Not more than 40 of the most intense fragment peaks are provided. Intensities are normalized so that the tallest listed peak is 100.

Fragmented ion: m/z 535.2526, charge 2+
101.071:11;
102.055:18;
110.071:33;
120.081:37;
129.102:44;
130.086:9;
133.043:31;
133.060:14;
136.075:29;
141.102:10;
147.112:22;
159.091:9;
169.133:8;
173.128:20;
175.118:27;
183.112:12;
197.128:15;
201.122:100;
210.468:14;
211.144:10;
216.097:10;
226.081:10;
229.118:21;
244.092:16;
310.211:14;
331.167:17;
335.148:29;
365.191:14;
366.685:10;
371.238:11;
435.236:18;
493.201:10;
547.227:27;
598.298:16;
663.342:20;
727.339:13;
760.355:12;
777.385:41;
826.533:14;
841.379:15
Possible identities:
- DLNEYLM[+15.9949]R, probability 99%
Mods: oxidation on M7 | Formula: C45H72N12O16S | Theoretical neutral mass: 1068.4910 Da | Explained intensity: 41% | Bond coverage: 5 of 7 | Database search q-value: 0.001
Peak labels: 201.122 a2 | 777.385 y6-64 | 136.075 Y immonium | 175.118 y1 | 229.118 b2 | 663.342 y5-64 | 435.236 y3 | 102.055 E immonium | 598.298 y4 | 841.379 y6 | 727.339 y5 | 371.238 y3-64

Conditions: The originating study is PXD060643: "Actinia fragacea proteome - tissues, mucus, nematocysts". Sample organism: Actinia fragacea. Sample conditions: extract: SDT buffer protein extract, trypsin digest. Protease used: trypsin. The experiment used Q Exactive HF as its mass spectrometer.